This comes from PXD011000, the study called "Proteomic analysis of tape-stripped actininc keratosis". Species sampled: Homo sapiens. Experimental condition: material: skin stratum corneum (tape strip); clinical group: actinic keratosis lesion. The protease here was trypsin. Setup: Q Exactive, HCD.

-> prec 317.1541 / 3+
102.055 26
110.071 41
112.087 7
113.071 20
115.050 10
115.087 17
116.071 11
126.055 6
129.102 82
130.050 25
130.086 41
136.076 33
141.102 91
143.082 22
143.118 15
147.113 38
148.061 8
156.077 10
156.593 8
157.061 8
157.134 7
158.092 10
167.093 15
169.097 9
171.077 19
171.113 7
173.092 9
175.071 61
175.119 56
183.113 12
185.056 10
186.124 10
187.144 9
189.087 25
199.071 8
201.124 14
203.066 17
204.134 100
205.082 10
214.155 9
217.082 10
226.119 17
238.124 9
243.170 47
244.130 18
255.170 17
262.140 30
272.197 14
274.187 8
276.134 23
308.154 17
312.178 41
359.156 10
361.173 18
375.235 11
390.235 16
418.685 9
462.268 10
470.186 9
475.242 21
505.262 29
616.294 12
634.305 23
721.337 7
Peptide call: LDSEDKDK
ID confidence: high, 99%
PTMs: none
Precursor error: +0.5 ppm
Bonds covered: 7 of 7
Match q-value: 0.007
Observed mass: 948.440 Da
Matched peaks: 147.113 y1 +K | 262.140 y2 +D | 390.235 y3 +K | 505.262 y4 +D | 634.305 y5 +E | 721.337 y6 +S | 361.173 y6(2+) | 418.685 y7(2+) +D | 129.102 y1-H2O | 130.086 y1-NH3 | 244.130 y2-H2O | 616.294 y5-H2O | 201.124 a2 | 102.055 imm E